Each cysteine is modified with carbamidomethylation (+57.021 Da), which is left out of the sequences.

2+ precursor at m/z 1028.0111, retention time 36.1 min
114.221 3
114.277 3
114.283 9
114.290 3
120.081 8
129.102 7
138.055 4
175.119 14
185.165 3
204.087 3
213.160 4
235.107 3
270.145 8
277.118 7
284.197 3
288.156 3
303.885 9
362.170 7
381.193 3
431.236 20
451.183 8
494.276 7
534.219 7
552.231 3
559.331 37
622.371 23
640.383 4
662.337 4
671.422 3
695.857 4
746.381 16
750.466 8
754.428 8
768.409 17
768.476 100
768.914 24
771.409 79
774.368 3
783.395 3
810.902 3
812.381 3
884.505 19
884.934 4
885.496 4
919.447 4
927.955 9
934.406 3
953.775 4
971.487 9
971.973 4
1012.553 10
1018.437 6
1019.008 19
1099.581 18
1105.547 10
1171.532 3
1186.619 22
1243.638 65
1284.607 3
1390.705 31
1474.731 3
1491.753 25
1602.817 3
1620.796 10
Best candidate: ISSFETFGSSQLPDKGAQR
Estimated confidence: very strong
PTMs: none
Molecular formula: C89H139N25O31
Calculated mass: 2054.0069 Da
Error: +0.4 ppm
Precursor neutral mass: 2054.008 Da
Order taken from the database: I1-S2, P13-D14, G16-Q18
Peak assignments:
771.41: y7
1243.64: y12
559.33: y5
1390.71: y13
1491.75: y14
1186.62: y11
431.24: y4
1019.01: precursor-H2O^2+
1099.58: y10
746.38: y14^2+
175.12: y1
1620.80: y15
1012.55: y9
927.96: y17^2+
120.08: F immonium
451.18: internal-SSFE
270.15: b3-H2O
277.12: internal-FE
695.86: y13^2+
919.45: y17-NH3^2+
1284.61: b12
810.90: y15^2+
288.16: b3
235.11: internal-SF
1171.53: b11
1474.73: y14-NH3
812.38: b7

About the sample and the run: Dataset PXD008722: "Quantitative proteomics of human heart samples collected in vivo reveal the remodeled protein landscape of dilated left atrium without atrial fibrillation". The sample was obtained from Homo sapiens. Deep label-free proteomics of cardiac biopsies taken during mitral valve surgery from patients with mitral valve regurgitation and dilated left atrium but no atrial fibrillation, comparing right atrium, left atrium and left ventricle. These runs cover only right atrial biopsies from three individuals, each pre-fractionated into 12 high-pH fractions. The sample: material: right atrium biopsy; clinical group: mitral valve regurgitation; fraction: 8. Peptides were produced with trypsin as the protease. Precursors were fragmented using HCD; instrument: Q Exactive.